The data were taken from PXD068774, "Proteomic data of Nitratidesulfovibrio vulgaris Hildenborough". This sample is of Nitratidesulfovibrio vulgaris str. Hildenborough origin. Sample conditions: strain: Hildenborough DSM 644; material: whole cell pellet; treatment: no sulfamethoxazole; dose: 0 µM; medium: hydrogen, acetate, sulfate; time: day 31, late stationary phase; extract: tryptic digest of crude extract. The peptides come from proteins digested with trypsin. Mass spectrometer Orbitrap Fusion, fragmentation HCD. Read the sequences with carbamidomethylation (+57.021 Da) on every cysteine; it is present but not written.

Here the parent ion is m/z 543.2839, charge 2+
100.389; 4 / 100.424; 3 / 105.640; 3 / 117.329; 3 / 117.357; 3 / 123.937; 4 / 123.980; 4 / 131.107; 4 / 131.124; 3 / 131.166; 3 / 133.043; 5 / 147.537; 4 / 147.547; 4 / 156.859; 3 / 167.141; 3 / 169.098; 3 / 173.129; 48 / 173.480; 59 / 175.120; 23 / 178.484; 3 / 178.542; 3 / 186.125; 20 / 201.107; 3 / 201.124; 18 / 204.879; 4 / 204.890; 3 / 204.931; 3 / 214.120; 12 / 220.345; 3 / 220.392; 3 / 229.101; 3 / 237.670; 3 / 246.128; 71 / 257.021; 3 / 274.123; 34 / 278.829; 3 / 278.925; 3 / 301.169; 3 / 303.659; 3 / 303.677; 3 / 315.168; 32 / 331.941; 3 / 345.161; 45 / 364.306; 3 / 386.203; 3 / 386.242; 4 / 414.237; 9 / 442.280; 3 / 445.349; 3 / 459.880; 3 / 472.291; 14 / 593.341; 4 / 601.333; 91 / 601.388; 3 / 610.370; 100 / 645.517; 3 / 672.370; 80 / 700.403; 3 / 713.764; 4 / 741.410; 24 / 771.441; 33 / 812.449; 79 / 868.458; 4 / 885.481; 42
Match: CIAMPAPAVR
Certainty: firm
Formula: C46H80N14O12S2
Theoretical neutral mass: 1084.5522 Da
Intensity explained: 39%
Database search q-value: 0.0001
Source protein: Periplasmic [Fe] hydrogenase large subunit (hydA, P07598)
Residues: 102-111
Organism: Nitratidesulfovibrio vulgaris
Measured neutral mass: 1084.553 Da
Annotated peaks: {"y1 +R": 175.120, "y4 +PAV": 442.280, "y6 +PA": 610.370, "y7 +M": 741.410, "y8 +A": 812.449, "b2 +CI": 274.123, "b3 +A": 345.161, "y6-NH3": 593.341, "a1": 133.043, "a2": 246.128}